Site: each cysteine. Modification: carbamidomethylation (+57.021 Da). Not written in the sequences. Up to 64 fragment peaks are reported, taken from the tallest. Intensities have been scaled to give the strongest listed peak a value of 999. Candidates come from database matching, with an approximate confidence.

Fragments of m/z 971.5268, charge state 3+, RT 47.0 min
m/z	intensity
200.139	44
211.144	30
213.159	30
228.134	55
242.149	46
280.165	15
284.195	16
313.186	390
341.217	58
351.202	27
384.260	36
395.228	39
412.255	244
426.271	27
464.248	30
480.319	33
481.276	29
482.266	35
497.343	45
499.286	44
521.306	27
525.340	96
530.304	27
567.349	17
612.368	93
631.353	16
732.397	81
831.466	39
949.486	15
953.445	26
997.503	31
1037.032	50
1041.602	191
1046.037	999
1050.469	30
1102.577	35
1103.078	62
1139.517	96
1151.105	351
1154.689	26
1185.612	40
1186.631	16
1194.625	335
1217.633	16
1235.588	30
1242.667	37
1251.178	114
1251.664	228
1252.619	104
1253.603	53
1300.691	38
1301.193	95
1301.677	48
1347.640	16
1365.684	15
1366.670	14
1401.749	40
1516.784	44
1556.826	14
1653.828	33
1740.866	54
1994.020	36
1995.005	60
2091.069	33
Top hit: ALQVLSPLPPGVSHDCSLPLVTTGAVQR, secure, 99%
Mods: only the fixed ones
Elemental formula: C128H214N36O39S
Explained intensity: 77%
Backbone bonds with an ion: 17 of 27
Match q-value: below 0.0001
Taxon: Nezara viridula
Neutral mass: 2911.559 Da
Order taken from the database: A1-Q3, P10-V12, C16-S17, P19-L20, G24-R28
Peak annotations: 200.139 is int(QV-CO) | 211.144 is int(PL) | 213.159 is int(VL) | 228.134 is int(QV) | 242.149 is int(LQ) | 313.186 is b(3)+ | 341.217 is int(LQV) | 351.202 is int(PPGV) | 384.260 is a(4)+ | 395.228 is b(4)-NH3+ | 412.255 is b(4)+ | 497.343 is a(5)+ | 521.306 is y(10)++ | 525.340 is b(5)+ | 530.304 is y(5)+ | 612.368 is b(6)+ | 631.353 is y(6)+ | 732.397 is y(7)+ | 831.466 is y(8)+ | 997.503 is y(19)++ | 1037.032 is y(20)-H2O++ | 1041.602 is y(10)+ | 1046.037 is y(20)++ | 1102.577 is y(21)++ | 1103.078 is y(21)++ isotope | 1151.105 is y(22)++ | 1154.689 is y(11)+ | 1185.612 is y(23)-H2O++ | 1194.625 is y(23)++ | 1300.691 is y(25)++ | 1301.193 is y(25)++ isotope | 1401.749 is y(13)+ | 1516.784 is y(14)+ | 1653.828 is y(15)+ | 1740.866 is y(16)+ | 1994.020 is y(19)+ | 2091.069 is y(20)+

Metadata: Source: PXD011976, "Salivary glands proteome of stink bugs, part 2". Organism: Nezara viridula. Experimental condition: material: salivary glands; sex and stage: mature female; extract: soluble protein extract, trypsin digest. Proteolysis: trypsin. The instrument was Q Exactive Plus.